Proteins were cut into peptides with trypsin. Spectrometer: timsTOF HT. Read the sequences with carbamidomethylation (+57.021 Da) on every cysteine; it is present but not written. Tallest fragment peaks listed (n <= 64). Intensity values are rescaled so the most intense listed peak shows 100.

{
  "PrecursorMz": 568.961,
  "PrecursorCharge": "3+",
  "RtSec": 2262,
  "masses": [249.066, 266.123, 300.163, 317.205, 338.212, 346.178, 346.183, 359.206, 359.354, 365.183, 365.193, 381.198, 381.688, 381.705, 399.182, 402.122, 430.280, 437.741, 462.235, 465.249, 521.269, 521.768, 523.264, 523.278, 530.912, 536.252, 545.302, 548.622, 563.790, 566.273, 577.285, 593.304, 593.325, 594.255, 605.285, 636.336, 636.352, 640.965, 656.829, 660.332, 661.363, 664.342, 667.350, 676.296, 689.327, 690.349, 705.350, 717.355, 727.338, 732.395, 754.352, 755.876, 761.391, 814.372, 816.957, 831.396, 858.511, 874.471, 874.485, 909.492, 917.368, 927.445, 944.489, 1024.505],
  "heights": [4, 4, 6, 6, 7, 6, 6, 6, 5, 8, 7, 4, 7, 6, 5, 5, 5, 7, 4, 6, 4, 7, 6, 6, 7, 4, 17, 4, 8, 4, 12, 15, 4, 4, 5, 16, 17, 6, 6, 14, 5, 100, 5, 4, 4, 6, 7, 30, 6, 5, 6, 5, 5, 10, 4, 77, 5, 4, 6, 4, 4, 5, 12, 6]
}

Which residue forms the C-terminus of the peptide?
Arginine (R)

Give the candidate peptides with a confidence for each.
* GAHVLDAPINGDDLAAR (confidence 99%)

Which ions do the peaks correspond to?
{"b7": 664.342, "y8": 831.396, "y7": 717.355, "y5": 545.302, "b6": 593.304, "y6": 660.332, "y9": 944.489, "y8-NH3": 814.372, "b4": 365.193, "b9++": 437.741, "b11++": 523.278, "HVLD internal": 465.249, "y10-NH3": 1024.505, "y3-NH3": 300.163, "y4": 430.280, "y9-NH3": 927.445, "NGDD internal": 402.122, "b8": 761.391, "y12-H2O++": 605.285, "b8++": 381.198, "y10++": 521.269, "b9": 874.471, "b3": 266.123}

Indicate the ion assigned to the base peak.
Assignment for m/z 664.342: b7, i.e. the first 7 residues (GAHVLDA), charge 1+.

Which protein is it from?
2-hydroxy-3-oxopropionate reductase (NEF87_002909, A0ABY6HVN7), residues 114 to 130.

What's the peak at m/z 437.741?
The peak at m/z 437.741 is assigned to b9++, which represents the first 9 residues (GAHVLDAPI), charge 2+.